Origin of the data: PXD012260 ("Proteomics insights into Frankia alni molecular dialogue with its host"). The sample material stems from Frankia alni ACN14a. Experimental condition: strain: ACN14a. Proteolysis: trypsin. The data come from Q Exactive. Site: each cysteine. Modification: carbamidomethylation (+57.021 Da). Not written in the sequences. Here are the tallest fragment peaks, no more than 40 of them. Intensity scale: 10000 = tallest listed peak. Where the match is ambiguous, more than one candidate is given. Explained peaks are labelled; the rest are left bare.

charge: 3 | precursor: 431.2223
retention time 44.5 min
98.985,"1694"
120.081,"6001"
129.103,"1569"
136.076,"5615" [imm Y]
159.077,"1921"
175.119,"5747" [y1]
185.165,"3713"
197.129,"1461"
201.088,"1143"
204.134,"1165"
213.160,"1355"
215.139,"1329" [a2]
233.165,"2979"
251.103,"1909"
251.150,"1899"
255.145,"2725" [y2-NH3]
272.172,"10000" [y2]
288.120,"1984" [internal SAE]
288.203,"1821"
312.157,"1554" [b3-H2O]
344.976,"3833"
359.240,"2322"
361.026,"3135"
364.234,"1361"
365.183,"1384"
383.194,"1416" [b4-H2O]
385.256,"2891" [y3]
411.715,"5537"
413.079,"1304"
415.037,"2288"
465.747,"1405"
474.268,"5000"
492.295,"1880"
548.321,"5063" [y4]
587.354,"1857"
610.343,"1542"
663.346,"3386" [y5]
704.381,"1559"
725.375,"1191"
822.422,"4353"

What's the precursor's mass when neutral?
It is 1290.645 Da, since (m/z − 1.00728) × 3 gives that value.

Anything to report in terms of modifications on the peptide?
No modifications to list.

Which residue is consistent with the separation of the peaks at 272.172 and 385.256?
The gap comes to 113.084. The residue that fits is leucine or isoleucine (L/I), residue mass 113.084.

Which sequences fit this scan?
ELSAEVDYIPR (prob. 0.99)

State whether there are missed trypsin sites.
None present.